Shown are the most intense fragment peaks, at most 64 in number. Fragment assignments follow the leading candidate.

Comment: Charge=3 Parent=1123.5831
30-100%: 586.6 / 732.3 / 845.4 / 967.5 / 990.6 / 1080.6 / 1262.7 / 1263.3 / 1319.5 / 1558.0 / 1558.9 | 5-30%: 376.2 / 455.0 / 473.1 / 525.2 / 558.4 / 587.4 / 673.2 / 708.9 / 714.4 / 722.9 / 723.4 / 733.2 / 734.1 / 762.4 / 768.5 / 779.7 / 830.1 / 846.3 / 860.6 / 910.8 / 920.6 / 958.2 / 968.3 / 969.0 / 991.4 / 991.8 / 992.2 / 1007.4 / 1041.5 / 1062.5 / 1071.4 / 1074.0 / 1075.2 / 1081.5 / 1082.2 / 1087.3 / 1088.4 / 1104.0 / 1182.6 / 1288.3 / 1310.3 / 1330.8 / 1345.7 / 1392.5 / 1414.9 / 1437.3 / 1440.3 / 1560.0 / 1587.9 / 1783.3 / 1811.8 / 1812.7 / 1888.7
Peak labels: y7 732.3; b22^2 1319.5; y8 845.4; b12 1558.0; b3 586.6; b21^2 1262.7; b7 990.6; y17 1811.8; y8 13C 846.3; y17 13C 1812.7; b12^2 779.7; y7 13C 733.2; a3 558.4; b1 376.2; b3 13C 587.4; b6-NH3 860.6; b22-H2O^2 1310.3; b5-H2O 762.4; b17^2 1041.5; b7 13C 991.4; y11-H2O 1182.6; b10 1345.7
Rank 1: [+304.2071]-APLPPPLPEEVIPQPDSSLEILPEDEDGA [90%]
Calculated monoisotopic mass: 3367.7247 Da | Precursor mass error: +0.8 ppm | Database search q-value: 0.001 | Organism: Mus musculus | Observed mass: 3367.727 Da | Residues the ladder does not order: P2-L3, P4-L7, P8-E10, V11-I12, P13-S17, S18-I21, P23-A29

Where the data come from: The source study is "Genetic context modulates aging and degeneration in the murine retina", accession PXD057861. Sample organism: Mus musculus. The sample: material: retina; mixed conditions: nine mouse strains at 4, 12 and 18 months, both sexes, plus pooled carrier channel. Proteolytic enzyme: trypsin. Instrument used: Orbitrap Eclipse. Fragmentation used: CID. Fragment masses are of low resolution, good to about 0.5 m/z.